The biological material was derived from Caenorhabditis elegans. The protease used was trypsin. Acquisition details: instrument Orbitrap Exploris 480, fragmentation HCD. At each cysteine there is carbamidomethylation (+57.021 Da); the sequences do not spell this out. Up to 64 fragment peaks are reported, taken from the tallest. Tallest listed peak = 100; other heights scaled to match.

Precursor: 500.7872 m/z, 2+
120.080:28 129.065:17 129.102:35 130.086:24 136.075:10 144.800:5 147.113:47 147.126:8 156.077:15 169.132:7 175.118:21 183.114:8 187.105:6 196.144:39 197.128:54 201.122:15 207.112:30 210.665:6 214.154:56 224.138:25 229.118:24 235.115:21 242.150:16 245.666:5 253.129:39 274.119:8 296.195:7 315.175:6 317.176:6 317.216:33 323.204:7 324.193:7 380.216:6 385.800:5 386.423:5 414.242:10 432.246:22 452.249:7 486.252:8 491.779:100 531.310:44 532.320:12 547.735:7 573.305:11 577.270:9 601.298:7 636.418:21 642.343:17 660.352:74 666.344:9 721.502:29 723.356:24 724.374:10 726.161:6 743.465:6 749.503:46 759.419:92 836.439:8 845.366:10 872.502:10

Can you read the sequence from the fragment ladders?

Precursor m/z 500.7872 at 2+ works out to 999.560 Da neutral mass.

y series, C-terminal end first, starting from the mass of water plus a proton (19.018):
y1 147.113: +128.095 = K
y3 317.216: +170.103 = maybe A + V, or G + L/I; order not shown
y4 432.246: +115.030 = D
y5 531.310: +99.064 = V
y6 660.352: +129.042 = E
y7 759.419: +99.067 = V
y8 872.502: +113.083 = L/I
From the final y ion to the full peptide (MH+): 128.07 = Q

Reading, N- to C-terminus: QLVEVD{170.103}K (unresolved stretches are given as masses). Mass does not tell L from I, so L stands for either.

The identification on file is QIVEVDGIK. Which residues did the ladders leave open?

170.103: GI, 170.106 by calculation
Total: 999.560 Da calculated, 999.560 Da from the precursor.

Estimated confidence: almost certain, 99%
Identified fragments: 147.11 [y1 +K], 317.22 [y3 +GI], 432.25 [y4 +D], 531.31 [y5 +V], 660.35 [y6 +E], 759.42 [y7 +V], 380.22 [y7++], 872.50 [y8 +I], 242.15 [b2 +QI], 129.10 [y1-H2O], 130.09 [y1-NH3], 642.34 [y6-H2O], 224.14 [b2-H2O], 323.20 [b3-H2O], 324.19 [b3-NH3], 452.25 [b4-H2O], 666.34 [b6-H2O], 723.36 [b7-H2O], 836.44 [b8-H2O], 214.15 [a2], 491.78 [parent-H2O++], 201.12 [int VE-CO], 229.12 [int VE]